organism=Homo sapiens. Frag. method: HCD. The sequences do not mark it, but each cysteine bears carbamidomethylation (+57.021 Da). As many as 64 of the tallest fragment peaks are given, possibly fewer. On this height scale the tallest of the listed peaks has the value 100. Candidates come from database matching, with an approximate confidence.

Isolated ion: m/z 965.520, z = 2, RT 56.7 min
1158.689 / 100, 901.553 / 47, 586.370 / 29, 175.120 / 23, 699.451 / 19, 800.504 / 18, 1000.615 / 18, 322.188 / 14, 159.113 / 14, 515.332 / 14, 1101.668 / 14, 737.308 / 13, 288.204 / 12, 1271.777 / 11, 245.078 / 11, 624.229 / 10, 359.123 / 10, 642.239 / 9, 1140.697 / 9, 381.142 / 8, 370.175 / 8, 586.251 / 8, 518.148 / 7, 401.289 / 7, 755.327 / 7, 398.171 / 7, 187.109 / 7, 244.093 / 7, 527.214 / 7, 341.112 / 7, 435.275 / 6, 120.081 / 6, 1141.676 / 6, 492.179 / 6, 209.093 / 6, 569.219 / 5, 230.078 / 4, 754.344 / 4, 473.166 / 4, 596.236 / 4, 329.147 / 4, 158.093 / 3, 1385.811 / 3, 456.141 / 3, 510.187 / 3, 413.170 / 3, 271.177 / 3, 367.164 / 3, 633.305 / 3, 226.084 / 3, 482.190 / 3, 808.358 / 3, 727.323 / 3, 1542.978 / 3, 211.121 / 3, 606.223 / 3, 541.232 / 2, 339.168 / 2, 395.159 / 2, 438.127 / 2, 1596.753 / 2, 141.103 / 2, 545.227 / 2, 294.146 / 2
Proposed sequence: SVGGDENIGTVTTLANILR
Est. probability: 99%
Modified residues: none | Chemical formula: C81H140N24O30 | Calculated mass: 1929.0167 Da | Bond coverage: 14 of 18 | Protein match: Phospholipase B1, membrane-associated (PLB1, Q6P1J6) | Protein positions: 427-445 | Protein's organism: Homo sapiens | Precursor neutral mass: 1929.025 Da | Residues whose order the peaks leave open: S1-V2, G3-E6
Fragment assignments:
158.093	y1-NH3
159.113	a2
175.120	y1
187.109	b2
226.084	int(EN-H2O)
230.078	int(GGD)
244.093	int(EN)
245.078	int(DE)
271.177	y2-NH3
288.204	y2
329.147	int(VGGD)
341.112	int(DEN-H2O)
359.123	int(DEN)
398.171	b5-H2O
401.289	y3
515.332	y4
527.214	b6-H2O
545.227	b6
586.370	y5
642.239	b7-NH3
699.451	y6
754.344	b8-H2O
755.327	b8-NH3
800.504	y7
901.553	y8
1000.615	y9
1101.668	y10
1158.689	y11
1271.777	y12
1385.811	y13